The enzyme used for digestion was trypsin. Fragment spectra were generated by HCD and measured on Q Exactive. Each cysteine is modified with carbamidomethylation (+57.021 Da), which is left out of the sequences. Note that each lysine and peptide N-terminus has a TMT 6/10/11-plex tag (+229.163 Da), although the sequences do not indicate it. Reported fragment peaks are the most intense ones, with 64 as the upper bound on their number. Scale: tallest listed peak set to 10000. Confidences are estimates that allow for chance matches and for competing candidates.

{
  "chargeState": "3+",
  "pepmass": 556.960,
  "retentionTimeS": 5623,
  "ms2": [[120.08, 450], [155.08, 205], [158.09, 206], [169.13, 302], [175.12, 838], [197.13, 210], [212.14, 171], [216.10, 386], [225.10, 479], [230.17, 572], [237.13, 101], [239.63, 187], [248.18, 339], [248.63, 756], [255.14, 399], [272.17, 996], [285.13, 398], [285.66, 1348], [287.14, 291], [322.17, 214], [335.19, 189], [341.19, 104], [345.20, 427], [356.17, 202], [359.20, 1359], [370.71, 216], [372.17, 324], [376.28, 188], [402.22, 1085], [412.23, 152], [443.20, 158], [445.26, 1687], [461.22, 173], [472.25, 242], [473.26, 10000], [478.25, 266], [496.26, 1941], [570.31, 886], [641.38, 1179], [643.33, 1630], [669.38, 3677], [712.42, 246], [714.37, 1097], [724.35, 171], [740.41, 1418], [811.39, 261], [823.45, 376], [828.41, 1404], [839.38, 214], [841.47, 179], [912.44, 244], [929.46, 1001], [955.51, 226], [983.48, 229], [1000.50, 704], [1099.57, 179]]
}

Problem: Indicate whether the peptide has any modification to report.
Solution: None.

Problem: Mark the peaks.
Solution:
| m/z | ion |
|---|---|
| 175.12 | y1 |
| 272.17 | y2 |
| 359.20 | y3 |
| 496.26 | y4 |
| 248.63 | y4++ |
| 643.33 | y5 |
| 322.17 | y5++ |
| 714.37 | y6 |
| 828.41 | y7 |
| 929.46 | y8 |
| 1000.50 | y9 |
| 1099.57 | y10 |
| 345.20 | b1 |
| 402.22 | b2 |
| 473.26 | b3 |
| 570.31 | b4 |
| 669.38 | b5 |
| 740.41 | b6 |
| 841.47 | b7 |
| 955.51 | b8 |
| 158.09 | y1-NH3 |
| 255.14 | y2-NH3 |
| 341.19 | y3-H2O |
| 478.25 | y4-H2O |
| 239.63 | y4-H2O++ |
| 811.39 | y7-NH3 |
| 912.44 | y8-NH3 |
| 983.48 | y9-NH3 |
| 823.45 | b7-H2O |
| 445.26 | a3 |
| 641.38 | a5 |
| 712.42 | a6 |
| 169.13 | int PV-CO |
| 197.13 | int PV |
| 216.10 | int TN |
| 225.10 | int HS |
| 285.13 | int FH |
| 287.14 | int ATN |
| 356.17 | int AFH |
| 372.17 | int FHS |
| 443.20 | int AFHS |
| 120.08 | imm. F |
| 230.17 | whole tag |

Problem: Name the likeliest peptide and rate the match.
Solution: DGAPVATNAFHSPR (prob. 99%)